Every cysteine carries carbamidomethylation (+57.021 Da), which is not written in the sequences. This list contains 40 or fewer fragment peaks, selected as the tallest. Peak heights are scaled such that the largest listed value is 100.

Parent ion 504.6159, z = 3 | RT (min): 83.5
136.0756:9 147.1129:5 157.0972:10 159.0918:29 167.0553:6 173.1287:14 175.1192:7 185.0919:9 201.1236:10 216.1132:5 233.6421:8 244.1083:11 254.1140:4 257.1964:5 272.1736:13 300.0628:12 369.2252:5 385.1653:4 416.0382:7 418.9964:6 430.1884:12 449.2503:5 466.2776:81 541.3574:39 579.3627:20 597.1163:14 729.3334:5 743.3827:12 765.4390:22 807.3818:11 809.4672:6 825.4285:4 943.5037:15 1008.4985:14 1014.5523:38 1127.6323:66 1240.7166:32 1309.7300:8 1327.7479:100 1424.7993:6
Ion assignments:
175.1192,y1+
272.1736,y2+
541.3574,y4+
943.5037,y7+
1014.5523,y8+
1127.6323,y9+
1240.7166,y10+
1327.7479,y11+
1424.7993,y12+
185.0919,b2+
1309.7300,y11-H2O+
254.1140,b3-H2O+
157.0972,a2+
173.1287,internal-SL-CO
201.1236,internal-SL
159.0918,Imm-W
Interpretation: SPSLLATWDLRPR, 0.99
Mods: none | Elemental formula: C68H110N20O19 | Calculated mass: 1510.8256 Da | Precursor error: +0.2 ppm | Matched intensity: 58% | Precursor neutral mass: 1510.826 Da

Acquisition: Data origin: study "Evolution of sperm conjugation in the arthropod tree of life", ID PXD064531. Recorded for this sample: organism: Cuerna striata; material: spermatostyles (pooled from several males); extract: SDS-PAGE gel slice, in-gel tryptic digest; fraction: gel slice 4. Enzymatic digestion was performed using trypsin. Spectra were acquired on Orbitrap Fusion Lumos.